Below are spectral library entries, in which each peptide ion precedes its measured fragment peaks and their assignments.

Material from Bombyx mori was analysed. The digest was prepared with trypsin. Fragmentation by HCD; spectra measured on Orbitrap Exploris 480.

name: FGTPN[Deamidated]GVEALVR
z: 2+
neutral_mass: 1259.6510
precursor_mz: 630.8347
msms:
- [136.076, 33]
- [147.113, 50]
- [158.092, 11, "y1-NH3"]
- [159.077, 9, "internal GT"]
- [159.093, 9]
- [169.134, 10]
- [171.113, 7]
- [173.129, 9]
- [175.119, 46, "y1"]
- [177.103, 12, "a2"]
- [185.093, 19, "internal PN[Deamidated]-CO"]
- [193.098, 8]
- [197.129, 14]
- [201.124, 13]
- [205.098, 42, "b2"]
- [213.088, 19, "internal PN[Deamidated]"]
- [215.140, 10]
- [226.119, 7]
- [233.165, 21]
- [243.134, 8]
- [244.094, 12]
- [249.125, 9]
- [260.141, 14]
- [261.160, 8]
- [262.141, 21]
- [270.109, 10, "internal PN[Deamidated]G"]
- [296.126, 11]
- [306.146, 10, "b3"]
- [325.155, 8]
- [341.184, 8]
- [343.161, 9]
- [369.179, 8, "internal PN[Deamidated]GV"]
- [392.146, 8]
- [458.310, 20, "y4"]
- [466.232, 7]
- [478.265, 53, "y9++"]
- [519.785, 16, "y10-H2O++"]
- [548.297, 10, "y11-H2O++"]
- [558.777, 14]
- [570.340, 8]
- [587.354, 40, "y5"]
- [612.347, 11]
- [613.333, 10]
- [624.312, 11]
- [680.281, 17]
- [681.282, 21]
- [686.422, 10, "y6"]
- [706.330, 9]
- [722.398, 10]
- [737.394, 9]
- [738.401, 10]
- [743.443, 74, "y7"]
- [769.394, 11]
- [819.412, 7]
- [850.381, 10]
- [851.382, 20]
- [858.471, 65, "y8"]
- [938.513, 10]
- [948.469, 8]
- [955.523, 100, "y9"]
- [970.463, 21, "b10-NH3"]
- [998.449, 8]
- [999.555, 9]
- [1113.490, 24]
Confidence: 99%

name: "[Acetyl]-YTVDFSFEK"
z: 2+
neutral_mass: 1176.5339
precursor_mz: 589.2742
msms:
- [128.107, 23]
- [129.102, 15, "y1-H2O"]
- [130.087, 10, "y1-NH3"]
- [136.076, 43, "imm(Y)"]
- [147.113, 17, "y1"]
- [149.060, 4]
- [150.092, 5]
- [158.093, 4]
- [159.093, 6]
- [160.076, 13]
- [173.129, 8, "internal TV-CO"]
- [175.120, 29]
- [178.087, 100, "a1"]
- [199.181, 10]
- [201.124, 6, "internal TV"]
- [202.087, 4]
- [207.114, 5, "internal FS-CO"]
- [227.176, 6]
- [230.079, 4]
- [233.093, 6]
- [233.129, 5]
- [233.166, 4]
- [235.109, 8, "internal FS"]
- [258.144, 8, "y2-H2O"]
- [261.125, 9]
- [261.160, 4]
- [263.104, 5, "internal DF"]
- [271.109, 5]
- [271.177, 4]
- [275.176, 9]
- [276.152, 6]
- [279.135, 21, "a2"]
- [288.204, 19]
- [289.120, 19, "b2-H2O"]
- [301.157, 4]
- [303.173, 3]
- [307.129, 12, "b2"]
- [315.204, 5]
- [329.146, 4]
- [332.122, 4]
- [350.136, 5, "internal DFS"]
- [364.163, 3]
- [381.142, 5]
- [423.224, 11, "y3"]
- [431.193, 5]
- [473.132, 5]
- [473.324, 3]
- [474.337, 9]
- [490.156, 4]
- [510.257, 12, "y4"]
- [521.223, 3, "b4"]
- [544.200, 4]
- [572.328, 6]
- [657.327, 17, "y5"]
- [718.416, 4]
- [772.353, 24, "y6"]
- [802.402, 3]
- [803.410, 7]
- [871.421, 26, "y7"]
- [873.445, 7]
- [874.445, 15]
- [952.517, 3]
- [972.471, 14, "y8"]
- [1021.516, 5]
Confidence: 85%

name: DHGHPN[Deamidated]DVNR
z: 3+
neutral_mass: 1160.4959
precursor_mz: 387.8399
msms:
- [129.102, 43]
- [130.087, 12]
- [136.076, 38]
- [147.113, 16]
- [157.134, 3]
- [158.093, 12, "y1-NH3"]
- [159.113, 9]
- [167.094, 7]
- [169.098, 3]
- [175.119, 100, "y1"]
- [177.616, 7]
- [185.130, 5]
- [185.165, 13]
- [186.124, 6]
- [187.108, 3]
- [195.089, 8]
- [197.104, 5]
- [197.129, 3]
- [201.124, 5]
- [210.094, 6]
- [213.087, 5]
- [213.160, 13]
- [214.132, 4]
- [218.151, 4]
- [224.132, 4]
- [225.098, 3, "a2"]
- [236.638, 4]
- [244.131, 3]
- [253.093, 11, "b2"]
- [257.161, 7]
- [259.149, 12]
- [261.157, 3]
- [262.140, 7]
- [271.177, 3]
- [272.173, 9]
- [281.647, 3]
- [301.658, 3]
- [310.115, 9, "b3"]
- [314.134, 4]
- [352.236, 10]
- [354.226, 8]
- [358.170, 10, "y6++"]
- [358.677, 4]
- [370.247, 12]
- [378.707, 4]
- [379.203, 5]
- [382.221, 27]
- [419.181, 8, "a4"]
- [447.177, 5, "b4"]
- [447.260, 9]
- [460.253, 4]
- [503.259, 15, "y4"]
- [517.289, 5]
- [545.286, 3]
- [548.269, 7]
- [590.291, 9]
- [601.283, 4]
- [602.305, 3]
- [618.284, 22, "y5"]
- [619.299, 18]
- [662.305, 3]
- [663.295, 10]
- [715.336, 6, "y6"]
- [717.339, 4]
Confidence: 85%
Runners-up: DHGHPNDVN[Deamidated]R (10%)

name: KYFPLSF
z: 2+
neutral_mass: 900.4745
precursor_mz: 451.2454
msms:
- [104.053, 16]
- [112.112, 21]
- [113.071, 5]
- [120.081, 100, "imm(F)"]
- [127.087, 5]
- [128.108, 7]
- [129.102, 39]
- [130.087, 25]
- [136.076, 23, "imm(Y)"]
- [141.139, 5]
- [147.113, 33]
- [158.094, 6]
- [159.092, 6]
- [166.087, 54, "y1"]
- [169.134, 29]
- [175.120, 20]
- [183.150, 11]
- [197.129, 41]
- [203.119, 34]
- [207.113, 7]
- [211.145, 8]
- [227.143, 6]
- [231.114, 15]
- [231.149, 6]
- [235.107, 6, "y2-H2O"]
- [237.125, 8]
- [249.124, 5]
- [253.119, 26, "y2"]
- [255.135, 7]
- [265.119, 8]
- [276.172, 4]
- [283.145, 5]
- [290.133, 9]
- [294.182, 33]
- [298.178, 8, "internal PLS"]
- [314.151, 13]
- [322.189, 14]
- [332.163, 15]
- [344.197, 13]
- [366.193, 5]
- [385.700, 6]
- [394.177, 6]
- [394.705, 6]
- [421.226, 8, "b3-H2O"]
- [427.236, 28]
- [435.274, 5]
- [439.235, 18, "b3"]
- [445.246, 18, "y4-H2O"]
- [449.221, 5]
- [457.246, 13]
- [477.212, 6]
- [499.301, 10]
- [518.310, 9]
- [519.320, 11]
- [536.288, 6, "b4"]
- [558.294, 26]
- [582.310, 5]
- [621.378, 4, "a5"]
- [646.370, 7]
- [647.364, 5]
- [649.371, 8, "b5"]
- [705.381, 18]
- [762.382, 6]
- [788.403, 20]
Confidence: 90%